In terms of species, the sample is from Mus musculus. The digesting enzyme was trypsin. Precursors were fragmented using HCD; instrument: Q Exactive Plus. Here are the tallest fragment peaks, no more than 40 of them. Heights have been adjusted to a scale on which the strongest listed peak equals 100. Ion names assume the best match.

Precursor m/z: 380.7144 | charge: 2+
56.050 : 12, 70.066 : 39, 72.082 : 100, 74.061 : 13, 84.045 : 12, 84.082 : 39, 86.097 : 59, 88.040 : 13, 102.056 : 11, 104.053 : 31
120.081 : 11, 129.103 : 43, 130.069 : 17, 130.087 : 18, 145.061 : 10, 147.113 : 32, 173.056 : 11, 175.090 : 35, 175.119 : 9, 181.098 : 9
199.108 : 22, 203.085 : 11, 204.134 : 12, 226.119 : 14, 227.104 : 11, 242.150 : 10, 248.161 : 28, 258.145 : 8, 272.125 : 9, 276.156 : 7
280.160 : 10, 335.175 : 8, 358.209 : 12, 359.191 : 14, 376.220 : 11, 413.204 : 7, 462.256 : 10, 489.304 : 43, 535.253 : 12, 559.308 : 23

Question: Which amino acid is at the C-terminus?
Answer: Lysine (K)

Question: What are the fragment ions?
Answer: 72.082 is Imm-V; 86.097 is Imm-L/I; 129.103 is y1-H2O; 489.304 is y4; 84.082 is Imm-K-NH3; 147.113 is y1; 248.161 is y2; 130.087 is y1-NH3; 359.191 is y3-NH3; 88.040 is a1; 74.061 is Imm-T; 84.045 is Imm-Q-NH3; 358.209 is y3-H2O; 173.056 is b2; 376.220 is y3; 242.150 is int. IQ; 145.061 is a2; 272.125 is b3

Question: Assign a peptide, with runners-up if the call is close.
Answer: DGVIQTK
Confidence in the match: confident
Runners-up: none found